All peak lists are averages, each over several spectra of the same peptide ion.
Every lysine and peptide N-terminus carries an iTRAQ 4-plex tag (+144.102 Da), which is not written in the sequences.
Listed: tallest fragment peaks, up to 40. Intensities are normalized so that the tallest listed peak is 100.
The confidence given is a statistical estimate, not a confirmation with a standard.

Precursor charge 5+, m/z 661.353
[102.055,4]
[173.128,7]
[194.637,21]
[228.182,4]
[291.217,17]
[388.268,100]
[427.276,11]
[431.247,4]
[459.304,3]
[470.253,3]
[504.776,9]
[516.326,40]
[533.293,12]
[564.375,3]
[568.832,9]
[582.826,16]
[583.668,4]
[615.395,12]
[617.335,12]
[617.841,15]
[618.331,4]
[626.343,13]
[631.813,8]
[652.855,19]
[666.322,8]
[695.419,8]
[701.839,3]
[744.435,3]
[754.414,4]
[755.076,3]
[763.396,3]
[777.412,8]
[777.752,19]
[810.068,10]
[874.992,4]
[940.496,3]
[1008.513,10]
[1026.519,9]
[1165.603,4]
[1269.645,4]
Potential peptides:
#1 FKMPS[Phospho]FGVSAPGKPSQEASLEVGAPK [firm, 99%]
Monoisotopic mass: 3301.7269 Da
Intensity explained: 67%
Annotation:
[102.055,4] <E immonium>
[173.128,7] <unassigned>
[194.637,21] <y2²⁺>
[228.182,4] <unassigned>
[291.217,17] <y1>
[388.268,100] <y2>
[427.276,11] <int. PGK>
[431.247,4] <b5-H3PO4²⁺>
[459.304,3] <y3>
[470.253,3] <unassigned>
[504.776,9] <b6-H3PO4²⁺>
[516.326,40] <y4>
[533.293,12] <b7-H3PO4²⁺>
[564.375,3] <b2>
[568.832,9] <unassigned>
[582.826,16] <b8-H3PO4²⁺>
[583.668,4] <unassigned>
[615.395,12] <y5>
[617.335,12] <unassigned>
[617.841,15] <unassigned>
[618.331,4] <unassigned>
[626.343,13] <b9-H3PO4²⁺>
[631.813,8] <b8²⁺>
[652.855,19] <unassigned>
[666.322,8] <b9-H2O²⁺>
[695.419,8] <b3>
[701.839,3] <b10-H2O²⁺>
[744.435,3] <y6>
[754.414,4] <unassigned>
[755.076,3] <unassigned>
[763.396,3] <b17³⁺>
[777.412,8] <unassigned>
[777.752,19] <unassigned>
[810.068,10] <unassigned>
[874.992,4] <b13-H3PO4²⁺>
[940.496,3] <unassigned>
[1008.513,10] <unassigned>
[1026.519,9] <unassigned>
[1165.603,4] <unassigned>
[1269.645,4] <unassigned>

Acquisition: Sample species: Mus musculus. Peptide fragmentation: HCD.